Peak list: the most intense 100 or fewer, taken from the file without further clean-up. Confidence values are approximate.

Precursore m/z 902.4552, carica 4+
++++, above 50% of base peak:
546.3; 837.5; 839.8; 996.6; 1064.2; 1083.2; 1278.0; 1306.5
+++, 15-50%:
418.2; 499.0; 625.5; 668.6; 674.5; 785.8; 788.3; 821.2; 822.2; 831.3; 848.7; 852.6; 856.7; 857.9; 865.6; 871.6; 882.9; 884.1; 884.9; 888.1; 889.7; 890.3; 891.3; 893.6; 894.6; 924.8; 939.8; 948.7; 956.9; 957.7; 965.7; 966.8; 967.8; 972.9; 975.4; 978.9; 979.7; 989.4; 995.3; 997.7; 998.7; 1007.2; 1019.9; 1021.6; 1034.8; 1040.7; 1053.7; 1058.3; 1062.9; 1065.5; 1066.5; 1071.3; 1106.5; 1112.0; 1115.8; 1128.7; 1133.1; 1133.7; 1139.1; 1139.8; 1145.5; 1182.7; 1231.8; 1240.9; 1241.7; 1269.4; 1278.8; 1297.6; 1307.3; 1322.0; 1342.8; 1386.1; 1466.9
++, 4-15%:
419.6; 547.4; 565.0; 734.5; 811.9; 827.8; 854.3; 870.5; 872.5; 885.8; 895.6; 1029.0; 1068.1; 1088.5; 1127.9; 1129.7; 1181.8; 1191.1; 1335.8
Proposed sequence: QGAAALITGNVGPNAMQTLSAANIDVYQYQGAGSVR
Estimated confidence: highly likely
Chemical formula: C154H248N46O52S
Mass error: +0.6 ppm
Intensity explained: 39%
Bond coverage: 17 of 35
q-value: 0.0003
Labelled peaks:
mz,ion
418.2,y4
546.3,y6
547.4,y6 13C
565.0,y10^2
625.5,b7
674.5,y7
821.2,y15^2
837.5,y8
848.7,b18^2
856.7,y16^2
948.7,b20^2
956.9,y18^2
965.7,y9
966.8,y9 13C
996.6,b11
997.7,b11 13C
1007.2,y19^2
1019.9,b22^2
1053.7,b12
1071.3,y20^2
1128.7,y10
1129.7,y10 13C
1133.1,b24^2
1278.0,y24^2
1306.5,y25^2
1322.0,b27^2
1335.8,b15
1342.8,y12
1466.9,b16

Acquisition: The sample: run type: fraction series; organism: Methanosaeta and Candidatus Velamenicoccus archaeovorus (enrichment culture); material: cells; medium: methanogenic medium with limonene as carbon source; fraction: gel slice 10. The proteins had been digested by trypsin. Spectra from LTQ Orbitrap Velos, fragmentation method CID. Fragments were measured at unit resolution, so match them within 0.5 m/z.